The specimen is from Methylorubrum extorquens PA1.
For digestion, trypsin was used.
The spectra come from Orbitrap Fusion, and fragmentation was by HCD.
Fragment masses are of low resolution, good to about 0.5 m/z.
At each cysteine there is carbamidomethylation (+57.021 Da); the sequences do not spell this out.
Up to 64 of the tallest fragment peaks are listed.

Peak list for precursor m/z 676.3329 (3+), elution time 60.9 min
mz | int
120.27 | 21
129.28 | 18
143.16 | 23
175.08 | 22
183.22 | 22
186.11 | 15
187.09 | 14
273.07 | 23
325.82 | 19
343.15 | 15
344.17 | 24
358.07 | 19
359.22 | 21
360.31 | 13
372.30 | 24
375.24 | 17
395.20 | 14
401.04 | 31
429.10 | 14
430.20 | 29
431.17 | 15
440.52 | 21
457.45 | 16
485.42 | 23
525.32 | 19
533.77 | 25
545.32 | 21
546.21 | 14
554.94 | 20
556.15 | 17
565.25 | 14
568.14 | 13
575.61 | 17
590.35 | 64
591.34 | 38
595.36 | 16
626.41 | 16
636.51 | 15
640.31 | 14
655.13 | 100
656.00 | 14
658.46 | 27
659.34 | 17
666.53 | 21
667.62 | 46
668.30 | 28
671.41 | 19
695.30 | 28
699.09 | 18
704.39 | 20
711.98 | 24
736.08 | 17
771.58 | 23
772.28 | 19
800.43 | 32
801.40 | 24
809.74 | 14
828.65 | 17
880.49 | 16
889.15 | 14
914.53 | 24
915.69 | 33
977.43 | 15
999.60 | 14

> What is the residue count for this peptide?
19 amino acid residues.

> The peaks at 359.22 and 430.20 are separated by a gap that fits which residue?
Between the peaks lies a gap of 70.98, matching alanine (A), for which the residue mass is 71.04.

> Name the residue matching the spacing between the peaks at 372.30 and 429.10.
The gap equals 56.80 and corresponds to glycine (G), which has a residue mass of 57.02.

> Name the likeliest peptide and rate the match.
1. ASNVGCPVTLNNPLCAPSR	99%

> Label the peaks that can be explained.
175.08 [y1], 273.07 [b3], 359.22 [y3], 372.30 [b4], 401.04 [y7++], 429.10 [b5], 430.20 [y4], 590.35 [y5], 668.30 [b7-H2O], 671.41 [y12++], 800.43 [y7], 828.65 [y15++], 914.53 [y8], 999.60 [b10]

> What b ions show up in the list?
b3, b4, b5 and b10.

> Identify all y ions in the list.
y1, y3, y4, y5, y7, y8, y12 and y15.